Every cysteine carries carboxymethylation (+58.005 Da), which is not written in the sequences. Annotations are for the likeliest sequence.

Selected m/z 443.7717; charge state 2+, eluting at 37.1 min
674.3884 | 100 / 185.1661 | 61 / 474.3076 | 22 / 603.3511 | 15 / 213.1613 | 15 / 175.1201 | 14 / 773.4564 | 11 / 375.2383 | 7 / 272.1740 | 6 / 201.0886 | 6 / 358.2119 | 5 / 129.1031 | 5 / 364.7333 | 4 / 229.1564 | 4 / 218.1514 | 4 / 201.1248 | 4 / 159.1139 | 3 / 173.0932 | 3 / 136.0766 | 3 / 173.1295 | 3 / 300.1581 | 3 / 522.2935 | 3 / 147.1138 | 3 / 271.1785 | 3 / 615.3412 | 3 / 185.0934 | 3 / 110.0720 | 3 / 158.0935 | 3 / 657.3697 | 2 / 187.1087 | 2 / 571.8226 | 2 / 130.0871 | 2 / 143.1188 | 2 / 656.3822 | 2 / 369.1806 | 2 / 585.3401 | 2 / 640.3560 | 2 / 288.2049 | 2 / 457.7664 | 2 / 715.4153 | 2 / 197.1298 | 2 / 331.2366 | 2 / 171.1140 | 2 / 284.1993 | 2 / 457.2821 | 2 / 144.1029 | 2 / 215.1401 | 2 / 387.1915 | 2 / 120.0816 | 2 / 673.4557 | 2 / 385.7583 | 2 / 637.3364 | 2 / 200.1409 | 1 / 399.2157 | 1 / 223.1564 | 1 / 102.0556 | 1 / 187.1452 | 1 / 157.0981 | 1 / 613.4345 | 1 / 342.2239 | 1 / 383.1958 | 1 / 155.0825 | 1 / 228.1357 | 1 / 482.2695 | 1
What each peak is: y1 +R (175.1201), y2 +L (288.2049), y3 +S (375.2383), y4 +V (474.3076), y5 +E (603.3511), y6 +A (674.3884), y7 +V (773.4564), b2 +LV (213.1613), b3 +A (284.1993), y1-NH3 (158.0935), y2-NH3 (271.1785), y3-NH3 (358.2119), y4-NH3 (457.2821), y5-H2O (585.3401), y6-H2O (656.3822), a2 (185.1661), internal VA-CO (143.1188), internal VS-CO (159.1139), internal VA (171.1140), internal AE-CO (173.0932), internal SL-CO (173.1295), internal VS (187.1087), internal AE (201.0886), internal SL (201.1248), internal VAE (300.1581), internal AEVS (387.1915), imm. E (102.0556)
Top hit: LVAEVSLR (almost certain)
PTMs: none; Chemical formula: C39H71N11O12; Theoretical neutral mass: 885.5284 Da; Precursor error: +0.5 ppm; Intensity explained: 78%; Backbone bonds with an ion: 7 of 7; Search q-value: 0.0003; Observed mass: 885.529 Da; Order not fixed by the main ion series: none

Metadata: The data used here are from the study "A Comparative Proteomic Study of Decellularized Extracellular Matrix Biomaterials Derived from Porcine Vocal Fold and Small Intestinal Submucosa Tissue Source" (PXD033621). The sample originates from Sus scrofa. Sample details: material: vocal fold; treatment: decellularized. Digested with trypsin. Instrument | Orbitrap Fusion.